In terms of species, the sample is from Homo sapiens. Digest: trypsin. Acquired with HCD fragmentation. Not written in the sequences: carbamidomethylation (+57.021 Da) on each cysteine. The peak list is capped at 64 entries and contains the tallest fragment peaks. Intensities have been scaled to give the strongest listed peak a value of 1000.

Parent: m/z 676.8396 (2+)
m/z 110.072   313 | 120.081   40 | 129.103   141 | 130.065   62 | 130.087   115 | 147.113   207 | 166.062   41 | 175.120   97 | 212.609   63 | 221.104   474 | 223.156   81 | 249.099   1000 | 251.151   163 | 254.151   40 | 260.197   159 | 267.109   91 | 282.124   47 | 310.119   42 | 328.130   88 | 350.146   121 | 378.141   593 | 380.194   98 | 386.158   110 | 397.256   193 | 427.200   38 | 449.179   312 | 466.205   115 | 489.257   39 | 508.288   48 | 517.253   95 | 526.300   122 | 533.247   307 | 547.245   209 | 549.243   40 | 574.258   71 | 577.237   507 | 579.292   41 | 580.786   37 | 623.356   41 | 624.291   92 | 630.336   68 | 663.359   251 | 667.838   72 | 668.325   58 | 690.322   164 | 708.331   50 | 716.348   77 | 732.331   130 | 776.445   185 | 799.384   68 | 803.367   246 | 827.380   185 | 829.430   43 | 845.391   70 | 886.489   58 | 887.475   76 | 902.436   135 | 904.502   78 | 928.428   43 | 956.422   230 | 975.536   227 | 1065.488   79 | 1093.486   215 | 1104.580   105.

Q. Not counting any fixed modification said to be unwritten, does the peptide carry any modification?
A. Affirmative: cyclisation to pyroglutamate on the N-terminus.

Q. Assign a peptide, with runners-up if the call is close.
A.
1. (pyro)-QHEAQLHEHIK | 0.99

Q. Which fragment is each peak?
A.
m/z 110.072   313 [immonium H] | 120.081   40 [?] | 129.103   141 [y1-H2O] | 130.065   62 [?] | 130.087   115 [y1-NH3] | 147.113   207 [y1] | 166.062   41 [?] | 175.120   97 [?] | 212.609   63 [?] | 221.104   474 [a2] | 223.156   81 [internal LH-CO] | 249.099   1000 [b2] | 251.151   163 [internal LH] | 254.151   40 [?] | 260.197   159 [y2] | 267.109   91 [internal HE] | 282.124   47 [?] | 310.119   42 [?] | 328.130   88 [?] | 350.146   121 [a3] | 378.141   593 [b3] | 380.194   98 [internal LHE] | 386.158   110 [?] | 397.256   193 [y3] | 427.200   38 [?] | 449.179   312 [b4] | 466.205   115 [internal HEAQ] | 489.257   39 [?] | 508.288   48 [y4-H2O] | 517.253   95 [internal LHEH] | 526.300   122 [y4] | 533.247   307 [?] | 547.245   209 [b9²⁺] | 549.243   40 [a5] | 574.258   71 [?] | 577.237   507 [b5] | 579.292   41 [?] | 580.786   37 [?] | 623.356   41 [?] | 624.291   92 [?] | 630.336   68 [?] | 663.359   251 [y5] | 667.838   72 [p-H2O²⁺] | 668.325   58 [p-NH3²⁺] | 690.322   164 [b6] | 708.331   50 [?] | 716.348   77 [?] | 732.331   130 [?] | 776.445   185 [y6] | 799.384   68 [a7] | 803.367   246 [?] | 827.380   185 [b7] | 829.430   43 [?] | 845.391   70 [?] | 886.489   58 [y7-H2O] | 887.475   76 [y7-NH3] | 902.436   135 [?] | 904.502   78 [y7] | 928.428   43 [a8] | 956.422   230 [b8] | 975.536   227 [y8] | 1065.488   79 [a9] | 1093.486   215 [b9] | 1104.580   105 [y9].

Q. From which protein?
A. Histone deacetylase 4 (HDAC4, P56524), residues 103 to 113.

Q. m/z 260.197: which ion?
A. The signal at m/z 260.197 corresponds to y2, namely the last 2 residues (IK), charge 1+.

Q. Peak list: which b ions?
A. b2, b3, b4, b5, b6, b7, b8 and b9.

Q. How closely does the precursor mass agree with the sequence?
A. That is an error of +1.0 ppm, since the calculated m/z is 676.8389.